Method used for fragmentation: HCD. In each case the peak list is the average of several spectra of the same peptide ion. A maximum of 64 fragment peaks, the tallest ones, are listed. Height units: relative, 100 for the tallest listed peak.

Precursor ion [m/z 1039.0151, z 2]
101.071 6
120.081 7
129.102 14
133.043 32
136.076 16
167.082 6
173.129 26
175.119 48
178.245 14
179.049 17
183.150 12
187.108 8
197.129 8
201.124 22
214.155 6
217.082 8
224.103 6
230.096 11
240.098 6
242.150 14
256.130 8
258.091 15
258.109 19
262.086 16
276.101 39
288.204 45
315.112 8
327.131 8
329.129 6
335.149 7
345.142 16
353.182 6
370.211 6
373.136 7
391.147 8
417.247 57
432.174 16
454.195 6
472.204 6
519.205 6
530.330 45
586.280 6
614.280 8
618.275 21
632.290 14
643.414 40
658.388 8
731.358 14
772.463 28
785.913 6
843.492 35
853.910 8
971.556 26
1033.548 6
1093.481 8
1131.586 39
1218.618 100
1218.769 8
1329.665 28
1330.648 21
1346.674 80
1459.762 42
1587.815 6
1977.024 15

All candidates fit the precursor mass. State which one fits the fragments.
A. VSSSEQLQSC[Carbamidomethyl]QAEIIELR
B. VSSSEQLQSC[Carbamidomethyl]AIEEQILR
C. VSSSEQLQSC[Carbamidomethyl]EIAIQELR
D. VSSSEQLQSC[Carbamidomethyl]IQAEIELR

A - VSSSEQLQSC[Carbamidomethyl]QAEIIELR. Matched ions (b and y): 16 for A, 12 for B, 13 for C and 13 for D.

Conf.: near certain, 99%
Marked peaks: 175.119 is y1, 288.204 is y2, 417.247 is y3, 530.330 is y4, 643.414 is y5, 772.463 is y6, 843.492 is y7, 971.556 is y8, 1131.586 is y9, 1218.618 is y10, 1346.674 is y11, 1459.762 is y12, 1587.815 is y13, 187.108 is b2, 618.275 is b6, 731.358 is b7, 256.130 is b3-18, 472.204 is b5-18, 214.155 is QL-28 internal, 217.082 is SE internal, 240.098 is EQ-18 internal, 242.150 is QL internal, 258.109 is EQ internal, 327.131 is SEQ-18 internal, 345.142 is SEQ internal, 370.211 is QLQ internal, 391.147 is SSSE internal, 432.174 is SSEQ internal, 101.071 is Imm-Q, 133.043 is Imm-C(cam)